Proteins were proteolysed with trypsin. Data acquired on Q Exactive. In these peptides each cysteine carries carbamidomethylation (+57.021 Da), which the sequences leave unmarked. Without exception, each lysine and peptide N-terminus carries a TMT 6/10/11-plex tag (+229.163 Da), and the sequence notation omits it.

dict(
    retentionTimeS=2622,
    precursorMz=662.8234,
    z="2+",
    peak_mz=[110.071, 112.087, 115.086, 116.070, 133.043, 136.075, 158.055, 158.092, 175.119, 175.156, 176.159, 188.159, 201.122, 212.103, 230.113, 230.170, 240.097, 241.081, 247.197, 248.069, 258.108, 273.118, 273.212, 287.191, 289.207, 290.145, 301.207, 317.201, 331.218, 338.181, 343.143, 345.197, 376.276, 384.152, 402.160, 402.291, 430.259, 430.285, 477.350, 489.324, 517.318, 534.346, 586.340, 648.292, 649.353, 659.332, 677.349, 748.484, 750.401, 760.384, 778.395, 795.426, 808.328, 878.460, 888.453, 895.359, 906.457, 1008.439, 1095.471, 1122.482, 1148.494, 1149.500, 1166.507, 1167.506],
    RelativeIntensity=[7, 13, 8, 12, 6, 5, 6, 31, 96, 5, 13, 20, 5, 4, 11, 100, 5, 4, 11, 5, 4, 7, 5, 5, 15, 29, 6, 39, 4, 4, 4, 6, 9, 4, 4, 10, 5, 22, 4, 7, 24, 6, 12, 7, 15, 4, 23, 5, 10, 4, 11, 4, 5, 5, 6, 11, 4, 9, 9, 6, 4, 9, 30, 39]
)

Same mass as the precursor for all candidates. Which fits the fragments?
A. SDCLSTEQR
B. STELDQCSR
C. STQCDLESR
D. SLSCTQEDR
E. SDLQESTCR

Choose D, SLSCTQEDR. A count of matched b and y ions gives 3 for A, 3 for B, 3 for C, 12 for D and 3 for E.

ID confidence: 99%
Ion assignments:
- y1 +R, 175.119
- y2 +D, 290.145
- y5 +TQE, 648.292
- y6 +C, 808.328
- y7 +S, 895.359
- y8 +L, 1008.439
- b1 +S, 317.201
- b2 +L, 430.285
- b3 +S, 517.318
- b4 +C, 677.349
- b5 +T, 778.395
- b6 +Q, 906.457
- y1-NH3, 158.092
- y2-NH3, 273.118
- y3-NH3, 402.160
- b4-H2O, 659.332
- b5-H2O, 760.384
- a1, 289.207
- a2, 402.291
- a3, 489.324
- a4, 649.353
- a5, 750.401
- a6, 878.460
- int LS, 201.122
- int TQ-H2O, 212.103
- int TQ, 230.113
- int QE-H2O, 240.097
- int SC, 248.069
- int QE, 258.108
- R-NH3 immonium, 112.087
- C(cam) immonium, 133.043
- whole tag, 230.170